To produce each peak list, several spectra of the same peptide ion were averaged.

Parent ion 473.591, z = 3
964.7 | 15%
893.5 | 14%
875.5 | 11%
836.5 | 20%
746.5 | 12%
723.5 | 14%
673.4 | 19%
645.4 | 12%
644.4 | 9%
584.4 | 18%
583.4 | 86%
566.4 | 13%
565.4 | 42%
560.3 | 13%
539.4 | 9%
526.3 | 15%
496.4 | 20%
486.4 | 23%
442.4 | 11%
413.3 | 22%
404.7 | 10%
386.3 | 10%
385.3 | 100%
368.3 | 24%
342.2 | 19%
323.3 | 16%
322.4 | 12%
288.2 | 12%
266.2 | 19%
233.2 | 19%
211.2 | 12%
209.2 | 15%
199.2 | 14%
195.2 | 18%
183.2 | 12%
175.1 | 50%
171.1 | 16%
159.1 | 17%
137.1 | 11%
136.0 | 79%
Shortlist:
1. LFGHAFYPTPLR (prob. 99%)
Elemental formula: C70H99N17O15; Theoretical neutral mass: 1417.7507 Da; Matched intensity: 65%; Backbone bonds with an ion: 8 of 11; Order not shown by the fragments: L1-H4
Fragment ions:
175.1: y1
288.2: y2
385.3: y3
486.4: y4
583.4: y5
746.5: y6
893.5: y7
964.7: y8
526.3: b5
673.4: b6
836.5: b7
565.4: y5-H2O
875.5: y7-H2O
644.4: y11-H2O++
233.2: a2
368.3: y3-NH3 or y9+++
136.0: Y immonium
386.3: y3 isotope
584.4: y5 isotope

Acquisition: The sample was prepared from Zea mays. Peptide fragmentation: HCD. The fragment scans are low resolution (about ±0.5 m/z).